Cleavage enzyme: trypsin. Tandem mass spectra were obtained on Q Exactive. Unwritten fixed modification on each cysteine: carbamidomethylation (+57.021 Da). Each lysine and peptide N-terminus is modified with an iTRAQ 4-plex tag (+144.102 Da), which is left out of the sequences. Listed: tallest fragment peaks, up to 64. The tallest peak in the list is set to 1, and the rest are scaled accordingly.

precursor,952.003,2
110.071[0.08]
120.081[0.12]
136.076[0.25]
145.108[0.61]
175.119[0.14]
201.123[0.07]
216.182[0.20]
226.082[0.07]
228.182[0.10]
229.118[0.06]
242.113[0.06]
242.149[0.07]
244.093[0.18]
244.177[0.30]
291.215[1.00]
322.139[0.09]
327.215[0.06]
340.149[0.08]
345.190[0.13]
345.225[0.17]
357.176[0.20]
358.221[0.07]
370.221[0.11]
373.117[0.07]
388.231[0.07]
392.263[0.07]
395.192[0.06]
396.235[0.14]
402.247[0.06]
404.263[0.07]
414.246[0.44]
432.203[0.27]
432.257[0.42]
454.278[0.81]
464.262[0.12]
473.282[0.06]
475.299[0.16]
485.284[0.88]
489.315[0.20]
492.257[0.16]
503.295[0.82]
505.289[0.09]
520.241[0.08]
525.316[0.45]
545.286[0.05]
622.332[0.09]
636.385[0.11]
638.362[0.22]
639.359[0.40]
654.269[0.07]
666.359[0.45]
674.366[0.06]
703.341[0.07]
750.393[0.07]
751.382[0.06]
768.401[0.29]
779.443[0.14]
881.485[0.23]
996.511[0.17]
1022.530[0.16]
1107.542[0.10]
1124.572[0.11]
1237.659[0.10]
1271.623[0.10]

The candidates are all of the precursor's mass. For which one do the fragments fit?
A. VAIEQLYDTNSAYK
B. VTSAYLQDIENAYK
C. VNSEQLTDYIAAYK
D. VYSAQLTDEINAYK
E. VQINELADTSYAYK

B, sequence VTSAYLQDIENAYK. Series b and y, matched ions: 4 for A, 16 for B, 5 for C, 8 for D and 4 for E.

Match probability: 0.99
Fragment matches:
136.076  imm(Y)
145.108  cleaved tag
201.123  DI-CO internal
216.182  a1
229.118  DI internal
242.149  LQ internal
244.093  QD internal
244.177  b1
291.215  y1
322.139  SAY internal
327.215  b2-H2O
345.225  b2
357.176  LQD internal
404.263  a3
414.246  b3-H2O
432.257  b3
454.278  y2
475.299  a4
485.284  b4-H2O
503.295  b4
520.241  YLQD internal
525.316  y3
622.332  y4-NH3
638.362  a5
639.359  y4
666.359  b5
750.393  y5-H2O
751.382  y5-NH3
768.401  y5
779.443  b6
881.485  y6
996.511  y7
1022.530  b8
1107.542  y8-NH3
1124.572  y8
1237.659  y9